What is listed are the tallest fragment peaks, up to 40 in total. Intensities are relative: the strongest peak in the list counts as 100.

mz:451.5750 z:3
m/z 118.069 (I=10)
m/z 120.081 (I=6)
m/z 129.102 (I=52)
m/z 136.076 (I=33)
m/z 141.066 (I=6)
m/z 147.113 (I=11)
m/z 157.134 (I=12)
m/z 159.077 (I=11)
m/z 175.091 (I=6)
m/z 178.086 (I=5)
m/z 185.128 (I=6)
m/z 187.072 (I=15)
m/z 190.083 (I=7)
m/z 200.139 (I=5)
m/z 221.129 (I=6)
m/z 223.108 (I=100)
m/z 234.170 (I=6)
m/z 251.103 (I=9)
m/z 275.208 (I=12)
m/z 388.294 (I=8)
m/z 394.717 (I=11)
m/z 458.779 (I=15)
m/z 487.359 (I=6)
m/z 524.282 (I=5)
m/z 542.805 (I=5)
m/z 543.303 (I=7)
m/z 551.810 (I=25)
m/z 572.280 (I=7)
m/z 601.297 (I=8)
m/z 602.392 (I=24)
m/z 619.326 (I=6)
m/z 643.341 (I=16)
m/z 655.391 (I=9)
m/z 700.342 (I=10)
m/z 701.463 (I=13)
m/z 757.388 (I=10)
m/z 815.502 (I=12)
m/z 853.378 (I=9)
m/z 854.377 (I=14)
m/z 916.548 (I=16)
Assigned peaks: 147.113: y1 +K; 275.208: y2 +K; 388.294: y3 +I; 487.359: y4 +V; 602.392: y5 +D; 701.463: y6 +V; 815.502: y7 +N; 916.548: y8 +T; 458.779: y8^2+; 551.810: y10^2+ +GE; 251.103: b2 +SY; 129.102: y1-H2O; 542.805: y10-H2O^2+; 543.303: y10-NH3^2+; 223.108: a2; 159.077: int GE-CO; 187.072: int GE; 136.076: imm. Y
Proposed peptides:
1. SYGETNVDVIKK | 50%
2. SYGETNVDVLKK | 50%
The sequence fits with Ile and with Leu.
Precursor neutral mass: 1351.703 Da

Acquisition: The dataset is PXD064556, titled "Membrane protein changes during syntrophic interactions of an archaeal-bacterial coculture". Species in the dataset: Nitratidesulfovibrio vulgaris str. Hildenborough and Methanococcus maripaludis S2. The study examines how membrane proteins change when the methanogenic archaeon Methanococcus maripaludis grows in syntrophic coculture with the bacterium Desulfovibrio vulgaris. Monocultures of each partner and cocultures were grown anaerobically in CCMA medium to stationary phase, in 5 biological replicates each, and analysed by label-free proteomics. Recorded for this sample: treatment: monoculture; material: whole cells; medium: CCMA medium, anaerobic, 37 °C; time: stationary phase. Proteolysis was carried out with trypsin. For these measurements the instrument was Orbitrap Exploris 480 and fragmentation was done by HCD.